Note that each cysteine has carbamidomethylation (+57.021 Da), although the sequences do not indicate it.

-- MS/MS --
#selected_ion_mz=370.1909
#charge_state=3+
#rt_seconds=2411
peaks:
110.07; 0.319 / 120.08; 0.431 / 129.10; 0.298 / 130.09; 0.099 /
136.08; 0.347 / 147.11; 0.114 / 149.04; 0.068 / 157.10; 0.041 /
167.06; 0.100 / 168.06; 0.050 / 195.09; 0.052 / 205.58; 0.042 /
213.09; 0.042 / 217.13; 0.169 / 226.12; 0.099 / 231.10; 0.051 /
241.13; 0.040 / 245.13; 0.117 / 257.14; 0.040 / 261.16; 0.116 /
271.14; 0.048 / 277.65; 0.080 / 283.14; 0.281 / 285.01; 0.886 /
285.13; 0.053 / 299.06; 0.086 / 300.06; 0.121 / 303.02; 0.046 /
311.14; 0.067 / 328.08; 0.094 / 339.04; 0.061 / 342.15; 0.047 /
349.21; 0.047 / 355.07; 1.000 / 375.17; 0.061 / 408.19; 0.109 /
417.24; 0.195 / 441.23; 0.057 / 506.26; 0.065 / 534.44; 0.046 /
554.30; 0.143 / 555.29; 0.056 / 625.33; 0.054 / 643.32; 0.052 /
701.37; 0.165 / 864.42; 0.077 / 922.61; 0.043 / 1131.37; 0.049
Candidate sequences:
1) PFYFHGVNK (secure)
Formula: C55H73N13O12; Bonds covered: 8 of 8; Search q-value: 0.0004; Protein match: Beta-glucuronidase (GUSB, P08236); Residues: 342-350; Taxon: Homo sapiens; Neutral mass: 1107.551 Da; Order not shown by the fragments: none
Ion assignments: immonium H (110.07); immonium F (120.08); y1-H2O+ (129.10); y1-NH3+ (130.09); immonium Y (136.08); y1+ (147.11); a2+ (217.13); b2+ (245.13); y2+ (261.16); internal-GVN (271.14); y5++ (277.65); b6++ (375.17); b3+ (408.19); y4+ (417.24); y8++ (506.26); y5+ (554.30); y6+ (701.37); y7+ (864.42)

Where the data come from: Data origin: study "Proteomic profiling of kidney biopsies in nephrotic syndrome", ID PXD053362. The material is from Homo sapiens. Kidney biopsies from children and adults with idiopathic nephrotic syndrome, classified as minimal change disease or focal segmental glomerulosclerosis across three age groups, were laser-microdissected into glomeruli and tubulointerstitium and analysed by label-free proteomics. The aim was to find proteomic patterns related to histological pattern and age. Experimental condition: material: laser-microdissected kidney biopsy tissue (FFPE); clinical group: idiopathic nephrotic syndrome. The digesting enzyme was trypsin. The peptide ions were fragmented by HCD; the mass spectrometer was Orbitrap Exploris 480.